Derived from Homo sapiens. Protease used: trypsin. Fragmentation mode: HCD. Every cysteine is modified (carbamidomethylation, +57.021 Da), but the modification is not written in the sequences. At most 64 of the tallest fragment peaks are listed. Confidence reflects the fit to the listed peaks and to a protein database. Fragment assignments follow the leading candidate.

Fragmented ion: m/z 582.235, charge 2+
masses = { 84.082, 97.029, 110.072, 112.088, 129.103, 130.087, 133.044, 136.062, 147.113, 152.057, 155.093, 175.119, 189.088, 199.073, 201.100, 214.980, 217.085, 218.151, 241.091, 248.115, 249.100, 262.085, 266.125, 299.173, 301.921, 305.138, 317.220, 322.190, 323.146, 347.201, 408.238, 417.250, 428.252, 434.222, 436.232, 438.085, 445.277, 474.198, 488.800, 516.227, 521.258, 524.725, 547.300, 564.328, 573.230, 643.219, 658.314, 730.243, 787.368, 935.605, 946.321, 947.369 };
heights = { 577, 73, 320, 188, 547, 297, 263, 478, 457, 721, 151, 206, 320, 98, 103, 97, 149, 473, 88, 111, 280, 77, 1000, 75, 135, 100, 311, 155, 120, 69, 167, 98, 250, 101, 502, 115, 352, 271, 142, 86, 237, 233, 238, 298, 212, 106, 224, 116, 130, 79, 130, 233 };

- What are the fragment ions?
  84.082	imm K-NH3
110.072	imm H
129.103	y1-H2O
130.087	y1-NH3
133.044	imm C(cam)
147.113	y1
189.088	a2
199.073	b2-H2O
217.085	b2
218.151	y2
434.222	y4
474.198	y8 2+
521.258	y5
524.725	y9 2+
573.230	precursor-H2O 2+
643.219	b5
658.314	y6
730.243	b6
787.368	y7
946.321	b8

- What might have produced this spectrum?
  DTCEHSSEAK (confidence 99%)

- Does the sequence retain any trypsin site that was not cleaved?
  No, none.

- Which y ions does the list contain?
  y1, y2, y4, y5, y6, y7, y8 and y9.